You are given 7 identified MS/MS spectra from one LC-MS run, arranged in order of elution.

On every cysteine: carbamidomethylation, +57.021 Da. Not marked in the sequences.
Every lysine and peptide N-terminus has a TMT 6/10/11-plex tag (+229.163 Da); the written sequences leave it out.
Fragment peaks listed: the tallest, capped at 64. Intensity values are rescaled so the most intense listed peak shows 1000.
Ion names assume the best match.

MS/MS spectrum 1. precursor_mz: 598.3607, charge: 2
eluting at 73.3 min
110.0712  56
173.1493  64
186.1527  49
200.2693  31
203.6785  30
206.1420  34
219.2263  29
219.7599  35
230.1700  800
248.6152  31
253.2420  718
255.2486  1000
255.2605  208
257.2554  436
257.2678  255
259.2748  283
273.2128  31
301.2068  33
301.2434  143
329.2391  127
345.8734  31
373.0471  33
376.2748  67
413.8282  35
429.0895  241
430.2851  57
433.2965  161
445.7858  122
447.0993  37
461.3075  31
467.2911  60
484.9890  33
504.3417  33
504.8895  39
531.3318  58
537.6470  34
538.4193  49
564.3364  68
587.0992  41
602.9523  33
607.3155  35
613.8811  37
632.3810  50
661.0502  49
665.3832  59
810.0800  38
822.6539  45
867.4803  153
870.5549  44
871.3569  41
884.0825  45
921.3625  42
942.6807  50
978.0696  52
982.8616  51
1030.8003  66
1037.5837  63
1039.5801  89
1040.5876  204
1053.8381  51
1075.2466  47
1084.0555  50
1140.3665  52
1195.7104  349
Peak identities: intact tag = 230.1700; precursor = 1195.7104; y2 = 433.2965; y6 = 867.4803; a1 = 301.2434; b1 = 329.2391; y3 = 564.3364; y1 = 376.2748; y4 = 665.3832; b3 = 531.3318; b2 = 430.2851; b4 = 632.3810
Sequences that fit: {"VTTTMGK": "90%"}
Calculated monoisotopic mass: 1194.7048 Da

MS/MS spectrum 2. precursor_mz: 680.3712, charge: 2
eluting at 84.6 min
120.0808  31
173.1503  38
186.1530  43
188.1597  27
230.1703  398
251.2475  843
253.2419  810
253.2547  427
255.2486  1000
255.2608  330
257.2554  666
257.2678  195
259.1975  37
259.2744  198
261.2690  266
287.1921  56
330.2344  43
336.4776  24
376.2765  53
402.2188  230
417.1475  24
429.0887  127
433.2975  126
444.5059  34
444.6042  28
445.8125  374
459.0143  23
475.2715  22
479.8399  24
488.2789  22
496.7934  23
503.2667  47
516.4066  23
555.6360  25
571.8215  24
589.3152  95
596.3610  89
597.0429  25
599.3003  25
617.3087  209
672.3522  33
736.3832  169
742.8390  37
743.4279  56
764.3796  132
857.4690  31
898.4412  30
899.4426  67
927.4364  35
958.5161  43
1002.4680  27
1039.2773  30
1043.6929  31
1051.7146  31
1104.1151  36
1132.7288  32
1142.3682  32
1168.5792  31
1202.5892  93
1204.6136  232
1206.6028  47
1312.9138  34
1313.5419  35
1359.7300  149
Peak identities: intact tag = 230.1703; b2 = 402.2188; b4 = 617.3087; a5 = 736.3832; precursor = 1359.7300; b5 = 764.3796; y2 = 433.2975; a4 = 589.3152; y3 = 596.3610; a6 = 899.4426; b1 = 287.1921; y4 = 743.4279; y1 = 376.2765; b3 = 503.2667; y6 = 958.5161; a1 = 259.1975; b6 = 927.4364; F immonium = 120.0808; y5 = 857.4690; b4-H2O = 599.3003; a3 = 475.2715
Sequences that fit: {"GDTNFYGK": "90%"}
Calculated monoisotopic mass: 1358.7236 Da

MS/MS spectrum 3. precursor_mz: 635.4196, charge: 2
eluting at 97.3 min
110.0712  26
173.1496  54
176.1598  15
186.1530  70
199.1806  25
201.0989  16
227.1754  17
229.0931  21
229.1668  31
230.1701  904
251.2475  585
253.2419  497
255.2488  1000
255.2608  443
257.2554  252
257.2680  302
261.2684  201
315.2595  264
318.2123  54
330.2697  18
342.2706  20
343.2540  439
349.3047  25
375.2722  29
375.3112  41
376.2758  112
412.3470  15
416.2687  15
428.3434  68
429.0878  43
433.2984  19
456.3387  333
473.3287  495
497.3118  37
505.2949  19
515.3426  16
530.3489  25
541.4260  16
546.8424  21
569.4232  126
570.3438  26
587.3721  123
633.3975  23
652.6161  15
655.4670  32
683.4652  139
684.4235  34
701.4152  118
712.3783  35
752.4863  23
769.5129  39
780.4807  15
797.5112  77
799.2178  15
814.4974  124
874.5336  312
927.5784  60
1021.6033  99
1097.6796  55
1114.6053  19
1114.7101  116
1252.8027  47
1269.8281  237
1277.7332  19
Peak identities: intact tag = 230.1701; y2 = 473.3287; b1 = 343.2540; b2 = 456.3387; a1 = 315.2595; precursor = 1269.8281; b4 = 683.4652; b3 = 569.4232; y5 = 814.4974; y3 = 587.3721; y4 = 701.4152; y1 = 376.2758; b5 = 797.5112; a2 = 428.3434; y6 = 927.5784; a5 = 769.5129; a4 = 655.4670; y3-NH3 = 570.3438; a3 = 541.4260; b5-NH3 = 780.4807
Sequences that fit: {"IILNNPK": "98%"}
Calculated monoisotopic mass: 1268.8222 Da

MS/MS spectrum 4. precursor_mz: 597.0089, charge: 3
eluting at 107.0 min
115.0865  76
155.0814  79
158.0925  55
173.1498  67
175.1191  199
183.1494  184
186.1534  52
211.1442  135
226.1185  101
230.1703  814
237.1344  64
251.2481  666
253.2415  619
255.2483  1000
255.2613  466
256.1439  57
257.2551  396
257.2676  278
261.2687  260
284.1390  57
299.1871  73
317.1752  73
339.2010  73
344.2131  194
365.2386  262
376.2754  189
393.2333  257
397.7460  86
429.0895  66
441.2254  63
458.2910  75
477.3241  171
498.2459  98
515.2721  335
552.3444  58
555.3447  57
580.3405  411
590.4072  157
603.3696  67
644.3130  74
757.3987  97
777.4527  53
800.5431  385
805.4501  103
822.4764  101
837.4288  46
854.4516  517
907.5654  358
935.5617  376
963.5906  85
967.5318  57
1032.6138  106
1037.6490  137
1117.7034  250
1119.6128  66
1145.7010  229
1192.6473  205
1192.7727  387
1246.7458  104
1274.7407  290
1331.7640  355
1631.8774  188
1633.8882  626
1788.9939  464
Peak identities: intact tag = 230.1703; y7 = 854.4516; b4-NH3 = 580.3405; b7 = 935.5617; a7 = 907.5654; b11 = 1331.7640; y4 = 515.2721; b10 = 1274.7407; a9 = 1117.7034; b9 = 1145.7010; y10 = 1192.6473; y1 = 175.1191; b2 = 344.2131; b8 = 1032.6138; a10 = 1246.7458; b6-NH3 = 805.4501; b6 = 822.4764; y4-NH3 = 498.2459; y6 = 757.3987; y5 = 644.3130; b4^2+ = 299.1871; b5-NH3^2+ = 339.2010; y3-NH3 = 441.2254; y8 = 967.5318; y1-NH3 = 158.0925; y7-NH3 = 837.4288
Sequences that fit: {"GGPRPQLPIEGPWR": "99%"}
Calculated monoisotopic mass: 1787.9998 Da

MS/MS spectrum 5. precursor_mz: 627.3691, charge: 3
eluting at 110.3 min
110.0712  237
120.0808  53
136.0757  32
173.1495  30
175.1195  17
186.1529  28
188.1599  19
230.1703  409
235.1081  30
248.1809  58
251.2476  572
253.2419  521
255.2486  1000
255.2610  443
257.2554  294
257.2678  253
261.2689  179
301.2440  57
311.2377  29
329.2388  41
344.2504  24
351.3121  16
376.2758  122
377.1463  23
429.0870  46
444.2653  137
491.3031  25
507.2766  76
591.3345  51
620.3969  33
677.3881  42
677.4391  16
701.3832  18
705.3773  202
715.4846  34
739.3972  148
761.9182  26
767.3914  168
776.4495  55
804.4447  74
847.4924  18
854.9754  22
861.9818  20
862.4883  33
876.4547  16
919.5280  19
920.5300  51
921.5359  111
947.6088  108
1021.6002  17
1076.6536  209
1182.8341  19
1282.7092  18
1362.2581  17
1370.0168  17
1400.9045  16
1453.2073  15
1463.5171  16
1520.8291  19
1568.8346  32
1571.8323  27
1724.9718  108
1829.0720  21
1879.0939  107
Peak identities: intact tag = 230.1703; y5 = 1076.6536; b4 = 705.3773; b2 = 444.2653; y1 = 376.2758; b5 = 804.4447; a1 = 301.2440; a5 = 776.4495; F immonium = 120.0808; b3 = 591.3345; b1 = 329.2388; y2 = 491.3031
Sequences that fit: {"VDFNVPMKDK": "90%"}
Calculated monoisotopic mass: 1879.0846 Da

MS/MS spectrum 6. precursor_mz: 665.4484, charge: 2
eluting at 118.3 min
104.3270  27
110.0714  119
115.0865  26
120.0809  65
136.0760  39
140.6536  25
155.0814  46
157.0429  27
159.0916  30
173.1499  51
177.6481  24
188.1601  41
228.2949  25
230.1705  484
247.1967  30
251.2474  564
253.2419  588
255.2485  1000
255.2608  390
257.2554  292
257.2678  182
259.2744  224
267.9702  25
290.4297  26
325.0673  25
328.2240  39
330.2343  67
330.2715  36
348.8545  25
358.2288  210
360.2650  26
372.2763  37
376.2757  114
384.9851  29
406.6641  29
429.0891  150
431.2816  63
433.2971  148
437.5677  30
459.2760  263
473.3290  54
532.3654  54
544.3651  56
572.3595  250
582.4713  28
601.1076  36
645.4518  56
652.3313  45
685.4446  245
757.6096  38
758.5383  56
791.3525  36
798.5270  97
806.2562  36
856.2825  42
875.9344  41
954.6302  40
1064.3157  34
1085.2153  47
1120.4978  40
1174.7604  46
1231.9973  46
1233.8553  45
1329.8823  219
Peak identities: intact tag = 230.1705; b2 = 459.2760; b3 = 572.3595; b4 = 685.4446; precursor = 1329.8823; b1 = 358.2288; y2 = 433.2971; y1 = 376.2757; b5 = 798.5270; a1 = 330.2343; a2 = 431.2816; a3 = 544.3651; y4 = 645.4518; y5 = 758.5383; y3 = 532.3654; int TLL = 328.2240
Sequences that fit: {"QTLLLVGK": "99%"}
Calculated monoisotopic mass: 1328.8797 Da

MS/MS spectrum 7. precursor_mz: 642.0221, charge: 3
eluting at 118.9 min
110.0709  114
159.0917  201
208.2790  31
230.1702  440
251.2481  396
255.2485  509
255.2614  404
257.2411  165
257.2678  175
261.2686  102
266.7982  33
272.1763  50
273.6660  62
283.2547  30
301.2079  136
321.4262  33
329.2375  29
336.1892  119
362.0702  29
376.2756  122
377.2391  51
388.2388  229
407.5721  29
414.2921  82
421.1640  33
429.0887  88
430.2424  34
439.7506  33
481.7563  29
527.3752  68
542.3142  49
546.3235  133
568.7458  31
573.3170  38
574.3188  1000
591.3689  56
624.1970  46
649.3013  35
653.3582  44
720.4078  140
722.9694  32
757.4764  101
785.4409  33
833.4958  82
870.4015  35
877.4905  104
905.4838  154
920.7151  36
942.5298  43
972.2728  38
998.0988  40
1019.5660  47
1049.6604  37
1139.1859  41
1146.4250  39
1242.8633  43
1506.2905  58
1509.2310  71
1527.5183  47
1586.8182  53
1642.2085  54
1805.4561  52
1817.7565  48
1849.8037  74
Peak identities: b3 = 574.3188; intact tag = 230.1702; b2 = 388.2388; W immonium = 159.0917; b6 = 905.4838; y4 = 720.4078; b1 = 301.2079; a3 = 546.3235; y1 = 376.2756; H immonium = 110.0709; a6 = 877.4905; y5 = 833.4958; y3 = 591.3689; y6 = 1019.5660; b4-H2O = 653.3582
Sequences that fit: {"ASWPPHWLENTK": "99%"}
Calculated monoisotopic mass: 1923.0409 Da

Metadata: Organism: Cyprinodon variegatus. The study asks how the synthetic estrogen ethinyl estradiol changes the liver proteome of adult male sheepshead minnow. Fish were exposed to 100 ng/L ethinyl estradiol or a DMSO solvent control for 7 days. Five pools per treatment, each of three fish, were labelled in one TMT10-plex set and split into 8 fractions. Sample conditions: run type: fraction series; material: liver; sex: male; TMT mix: 5 ethinyl estradiol 100 ng/L pools and 5 solvent control (DMSO) pools; time: 7 days exposure. Digest: trypsin. Instrument of acquisition: LTQ Orbitrap Elite.